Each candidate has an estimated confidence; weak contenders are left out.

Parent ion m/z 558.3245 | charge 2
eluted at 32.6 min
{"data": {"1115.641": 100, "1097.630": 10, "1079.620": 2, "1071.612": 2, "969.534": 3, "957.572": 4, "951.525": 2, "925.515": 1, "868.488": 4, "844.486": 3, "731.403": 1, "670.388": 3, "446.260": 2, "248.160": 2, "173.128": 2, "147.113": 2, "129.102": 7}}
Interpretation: GTILREPTTK (prob. 99%)
Molecular formula: C48H86N14O16
Calculated monoisotopic mass: 1114.6346 Da
Mass error: -0.2 ppm
Intensity explained: 89%
Bond coverage: 6 of 9
Source protein: Centromere protein F (CENPF, P49454)
Protein positions: 3059-3068
Organism: Homo sapiens
Peaks accounted for:
y1-H2O	129.10
y1	147.11
y2	248.16
y4	446.26
b6	670.39
y6	731.40
y7	844.49
b8	868.49
b9-H2O	951.53
y8	957.57
b9	969.53
parent	1115.64

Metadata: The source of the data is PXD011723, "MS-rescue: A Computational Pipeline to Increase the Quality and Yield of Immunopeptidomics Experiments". The analysed material came from Homo sapiens. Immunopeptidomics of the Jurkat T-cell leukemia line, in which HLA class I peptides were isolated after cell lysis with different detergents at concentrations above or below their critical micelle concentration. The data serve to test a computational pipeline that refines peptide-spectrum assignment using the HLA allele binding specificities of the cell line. Digestion protocol: none (no protease). Analysis was carried out on Orbitrap Fusion Lumos.